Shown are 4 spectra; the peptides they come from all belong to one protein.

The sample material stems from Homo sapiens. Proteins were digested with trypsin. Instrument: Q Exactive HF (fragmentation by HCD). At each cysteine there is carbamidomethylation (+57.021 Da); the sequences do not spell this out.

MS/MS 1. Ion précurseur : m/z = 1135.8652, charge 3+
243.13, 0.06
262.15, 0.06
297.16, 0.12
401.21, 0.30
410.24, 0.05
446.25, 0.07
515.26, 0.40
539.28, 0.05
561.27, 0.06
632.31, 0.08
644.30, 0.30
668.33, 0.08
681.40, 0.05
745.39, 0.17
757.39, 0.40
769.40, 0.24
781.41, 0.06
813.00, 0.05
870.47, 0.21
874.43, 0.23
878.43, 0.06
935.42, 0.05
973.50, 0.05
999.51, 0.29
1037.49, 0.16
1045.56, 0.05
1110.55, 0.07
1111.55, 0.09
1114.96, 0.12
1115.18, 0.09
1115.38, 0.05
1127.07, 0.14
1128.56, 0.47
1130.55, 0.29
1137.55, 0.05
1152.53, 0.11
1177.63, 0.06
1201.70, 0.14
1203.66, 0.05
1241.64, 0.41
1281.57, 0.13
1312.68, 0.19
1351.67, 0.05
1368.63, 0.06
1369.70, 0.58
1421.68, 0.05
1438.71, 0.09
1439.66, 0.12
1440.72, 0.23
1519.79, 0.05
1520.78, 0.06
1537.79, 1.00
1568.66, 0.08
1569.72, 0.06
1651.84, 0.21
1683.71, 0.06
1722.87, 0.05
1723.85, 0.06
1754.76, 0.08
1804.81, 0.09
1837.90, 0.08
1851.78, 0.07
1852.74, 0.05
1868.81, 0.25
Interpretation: KM[+15.9949]AVDALEYDESAEDANPAGALEEILENPER
Conf.: 0.99
Marked peaks: 243.13 = int(LE), 297.16 = int(PAGA), 401.21 = y3, 410.24 = int(PAGAL), 446.25 = b4, 515.26 = y4, 539.28 = int(PAGALE), 561.27 = b5, 632.31 = b6, 644.30 = y5, 681.40 = b7-CH4SO, 745.39 = b7, 757.39 = y6, 769.40 = y14(2+), 870.47 = y7, 874.43 = b8, 973.50 = b9-CH4SO, 999.51 = y8, 1037.49 = b9, 1110.55 = y9-H2O, 1111.55 = y9-H2O+i, 1128.56 = y9, 1152.53 = b10, 1241.64 = y10, 1281.57 = b11, 1312.68 = y11, 1351.67 = y12-H2O, 1369.70 = y12, 1440.72 = y13, 1519.79 = y14-H2O, 1520.78 = y14-NH3, 1537.79 = y14, 1568.66 = b14, 1651.84 = y15, 1683.71 = b15, 1722.87 = y16, 1754.76 = b16, 1837.90 = y17, 1851.78 = b17-NH3, 1868.81 = b17

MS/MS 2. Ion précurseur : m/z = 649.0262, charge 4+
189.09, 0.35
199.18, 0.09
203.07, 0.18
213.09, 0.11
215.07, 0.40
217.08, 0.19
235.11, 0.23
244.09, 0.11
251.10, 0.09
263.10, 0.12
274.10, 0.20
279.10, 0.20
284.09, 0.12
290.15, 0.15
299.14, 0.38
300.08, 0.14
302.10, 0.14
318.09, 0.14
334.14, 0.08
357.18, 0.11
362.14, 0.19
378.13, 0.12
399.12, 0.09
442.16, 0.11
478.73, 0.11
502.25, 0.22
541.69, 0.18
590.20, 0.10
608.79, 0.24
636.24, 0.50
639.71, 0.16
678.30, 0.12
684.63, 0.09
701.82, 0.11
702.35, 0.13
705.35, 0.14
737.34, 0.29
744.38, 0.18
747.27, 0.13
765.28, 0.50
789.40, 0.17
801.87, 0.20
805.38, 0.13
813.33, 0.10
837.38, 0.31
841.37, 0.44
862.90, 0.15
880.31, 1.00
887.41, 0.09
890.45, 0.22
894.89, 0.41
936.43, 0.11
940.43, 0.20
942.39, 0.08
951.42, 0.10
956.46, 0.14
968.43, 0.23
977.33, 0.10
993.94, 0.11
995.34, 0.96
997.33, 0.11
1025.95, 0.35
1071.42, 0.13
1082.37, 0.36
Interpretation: DTYYDFDAEAADHKQEEDM[+15.9949]KR
Conf.: 0.99
Marked peaks: 189.09 = a2, 217.08 = b2, 334.14 = int(FDA), 362.14 = b3-H2O, 378.13 = int(DFD), 442.16 = int(YYD), 608.79 = y9(2+), 701.82 = y11(2+), 737.34 = y12(2+), 801.87 = y13(2+), 805.38 = y14-CH4SO(2+), 813.33 = b14-NH3(2+), 837.38 = y14(2+), 862.90 = y15-CH4SO(2+), 894.89 = y15(2+), 936.43 = y16-CH4SO(2+), 951.42 = y7, 968.43 = y16(2+), 993.94 = y17-CH4SO(2+), 1025.95 = y17(2+)

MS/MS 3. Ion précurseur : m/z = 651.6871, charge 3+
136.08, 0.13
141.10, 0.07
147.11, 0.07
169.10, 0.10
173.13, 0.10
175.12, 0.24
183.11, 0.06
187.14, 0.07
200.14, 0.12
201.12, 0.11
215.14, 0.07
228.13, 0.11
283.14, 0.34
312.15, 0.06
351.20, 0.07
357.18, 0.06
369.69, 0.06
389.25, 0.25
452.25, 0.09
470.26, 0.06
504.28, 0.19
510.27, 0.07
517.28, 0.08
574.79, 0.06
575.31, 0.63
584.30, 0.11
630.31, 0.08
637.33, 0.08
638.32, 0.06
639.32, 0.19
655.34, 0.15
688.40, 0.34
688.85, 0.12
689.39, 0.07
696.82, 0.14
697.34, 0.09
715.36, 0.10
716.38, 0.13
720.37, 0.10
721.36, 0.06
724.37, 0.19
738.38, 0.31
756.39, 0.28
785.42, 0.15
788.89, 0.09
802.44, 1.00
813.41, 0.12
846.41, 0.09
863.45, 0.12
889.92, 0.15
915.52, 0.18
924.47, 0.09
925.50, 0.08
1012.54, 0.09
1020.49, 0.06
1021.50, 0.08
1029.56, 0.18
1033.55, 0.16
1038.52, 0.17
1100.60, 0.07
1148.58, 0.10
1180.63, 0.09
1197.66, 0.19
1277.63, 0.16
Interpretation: TPASINATPANINLADLTR
Conf.: 0.99
Marked peaks: 141.10 = int(PA-CO), 169.10 = int(PA), 173.13 = int(SI-CO), 175.12 = y1, 183.11 = int(SI-H2O), 187.14 = int(LT-CO), 200.14 = int(IN-CO), 201.12 = int(SI), 215.14 = int(LT), 228.13 = int(IN), 283.14 = int(PAN), 357.18 = b4, 389.25 = y3, 452.25 = b5-H2O, 470.26 = b5, 504.28 = y4, 510.27 = int(PANIN), 575.31 = y5, 584.30 = b6, 637.33 = b7-H2O, 638.32 = b7-NH3, 655.34 = b7, 688.40 = y6, 738.38 = b8-H2O, 756.39 = b8, 785.42 = y7-NH3, 802.44 = y7, 915.52 = y8, 924.47 = b10, 1012.54 = y9-NH3, 1021.50 = b11-NH3, 1029.56 = y9, 1038.52 = b11, 1100.60 = y10, 1180.63 = y11-NH3, 1197.66 = y11

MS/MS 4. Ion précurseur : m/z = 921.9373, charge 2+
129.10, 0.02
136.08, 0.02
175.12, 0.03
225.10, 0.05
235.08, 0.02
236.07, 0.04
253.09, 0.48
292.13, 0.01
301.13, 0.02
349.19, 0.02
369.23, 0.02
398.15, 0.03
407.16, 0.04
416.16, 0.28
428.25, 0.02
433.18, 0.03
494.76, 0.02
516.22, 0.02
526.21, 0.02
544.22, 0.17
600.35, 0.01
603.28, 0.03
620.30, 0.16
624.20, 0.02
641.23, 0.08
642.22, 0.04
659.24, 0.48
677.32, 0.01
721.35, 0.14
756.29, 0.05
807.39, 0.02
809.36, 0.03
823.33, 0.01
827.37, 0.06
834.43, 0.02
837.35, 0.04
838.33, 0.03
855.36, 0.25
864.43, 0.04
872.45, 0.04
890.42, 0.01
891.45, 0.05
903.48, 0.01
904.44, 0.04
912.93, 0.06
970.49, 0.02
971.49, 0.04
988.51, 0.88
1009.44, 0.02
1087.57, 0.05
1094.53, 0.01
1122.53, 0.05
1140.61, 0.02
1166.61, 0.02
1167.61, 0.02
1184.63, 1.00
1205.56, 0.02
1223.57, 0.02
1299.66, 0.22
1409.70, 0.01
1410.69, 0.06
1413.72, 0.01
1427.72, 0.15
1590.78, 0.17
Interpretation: DHYQDPVPGITPSSSSR
Conf.: 0.99
Marked peaks: 136.08 = Imm-Y, 175.12 = y1, 225.10 = a2, 235.08 = b2-H2O, 253.09 = b2, 292.13 = int(YQ), 301.13 = int(HY), 349.19 = y3, 398.15 = b3-H2O, 407.16 = int(YQD), 416.16 = b3, 494.76 = y10(2+), 516.22 = a4, 526.21 = b4-H2O, 544.22 = b4, 603.28 = y6-NH3, 620.30 = y6, 641.23 = b5-H2O, 642.22 = b5-NH3, 659.24 = b5, 721.35 = y7, 756.29 = b6, 827.37 = a7, 834.43 = y8, 837.35 = b7-H2O, 838.33 = b7-NH3, 855.36 = b7, 864.43 = y16(2+), 891.45 = y9, 912.93 = p-H2O(2+), 970.49 = y10-H2O, 971.49 = y10-NH3, 988.51 = y10, 1009.44 = b9, 1087.57 = y11, 1094.53 = a10, 1122.53 = b10, 1166.61 = y12-H2O, 1167.61 = y12-NH3, 1184.63 = y12, 1205.56 = b11-H2O, 1223.57 = b11, 1299.66 = y13, 1409.70 = y14-H2O, 1410.69 = y14-NH3, 1427.72 = y14, 1590.78 = y15

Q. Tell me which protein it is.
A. Transcription elongation factor SPT6 (SUPT6H, Q7KZ85).